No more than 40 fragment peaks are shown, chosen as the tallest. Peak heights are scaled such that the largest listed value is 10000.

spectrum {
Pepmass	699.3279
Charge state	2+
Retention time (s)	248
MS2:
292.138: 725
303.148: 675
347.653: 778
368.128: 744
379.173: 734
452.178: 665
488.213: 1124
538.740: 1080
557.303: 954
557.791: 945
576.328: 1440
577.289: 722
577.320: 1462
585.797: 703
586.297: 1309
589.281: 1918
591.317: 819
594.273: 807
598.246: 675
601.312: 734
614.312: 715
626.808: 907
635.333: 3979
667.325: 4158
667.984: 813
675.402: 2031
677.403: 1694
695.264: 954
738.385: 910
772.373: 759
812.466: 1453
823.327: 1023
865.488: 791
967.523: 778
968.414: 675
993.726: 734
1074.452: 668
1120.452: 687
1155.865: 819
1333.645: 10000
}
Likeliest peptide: YGM[Oxidation]M[Oxidation]AHVTQSLK
Probability correct: 90%
PTMs: oxidation on M3 and oxidation on M4
Calculated mass: 1396.6479 Da
Error: -4.8 ppm
Share of listed intensity explained: 17%
Bonds covered: 5 of 11
Order not fixed by the main ion series: Y1-G2, M4-A5, T8-K12
Assignments:
368.128: b3
576.328: y5
589.281: y10²⁺
675.402: y6
812.466: y7
865.488: y8-H2O
1120.452: b10-H2O

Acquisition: Proteolytic enzyme: trypsin.